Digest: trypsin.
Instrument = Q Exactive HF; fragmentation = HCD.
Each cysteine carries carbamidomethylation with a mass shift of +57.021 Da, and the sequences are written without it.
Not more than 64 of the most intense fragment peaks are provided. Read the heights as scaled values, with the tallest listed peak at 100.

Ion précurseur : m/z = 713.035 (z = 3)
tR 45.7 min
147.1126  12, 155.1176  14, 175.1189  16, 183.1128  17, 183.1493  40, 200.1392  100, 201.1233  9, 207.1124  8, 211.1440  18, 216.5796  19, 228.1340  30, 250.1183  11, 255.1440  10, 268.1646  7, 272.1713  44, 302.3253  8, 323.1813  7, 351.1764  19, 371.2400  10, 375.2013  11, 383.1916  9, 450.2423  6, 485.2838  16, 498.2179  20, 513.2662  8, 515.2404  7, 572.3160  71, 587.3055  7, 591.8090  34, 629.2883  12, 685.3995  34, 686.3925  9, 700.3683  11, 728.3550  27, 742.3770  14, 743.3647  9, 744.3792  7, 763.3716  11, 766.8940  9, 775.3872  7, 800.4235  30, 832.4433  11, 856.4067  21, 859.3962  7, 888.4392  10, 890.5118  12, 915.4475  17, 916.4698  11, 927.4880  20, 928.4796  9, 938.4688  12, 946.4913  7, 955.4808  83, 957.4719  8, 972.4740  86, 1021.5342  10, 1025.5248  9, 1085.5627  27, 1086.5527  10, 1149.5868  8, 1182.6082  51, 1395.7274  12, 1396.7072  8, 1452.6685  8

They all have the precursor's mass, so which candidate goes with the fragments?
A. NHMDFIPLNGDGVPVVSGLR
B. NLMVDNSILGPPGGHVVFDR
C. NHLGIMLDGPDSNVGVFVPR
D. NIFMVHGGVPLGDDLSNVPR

D fits best. Matched ions (b and y): 1 for A, 3 for B, 3 for C and 19 for D.

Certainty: 99%
What each peak is: 175.1189: y1 | 183.1128: int. LS-H2O | 183.1493: int. PL-CO | 200.1392: a2 | 201.1233: int. LS | 211.1440: int. PL | 228.1340: b2 | 255.1440: y2-NH3 | 268.1646: int. PLG | 272.1713: y2 | 351.1764: int. VHGG | 371.2400: y3 | 375.2013: b3 | 383.1916: int. PLGD | 485.2838: y4 | 498.2179: int. PLGDD | 515.2404: int. FMVH | 572.3160: y5 | 587.3055: b5-H2O | 591.8090: y11(2+) | 685.3995: y6 | 742.3770: b6 | 766.8940: y15(2+) | 800.4235: y7 | 856.4067: b8 | 915.4475: y8 | 927.4880: a9 | 955.4808: b9 | 972.4740: y9 | 1085.5627: y10 | 1182.6082: y11 | 1395.7274: y14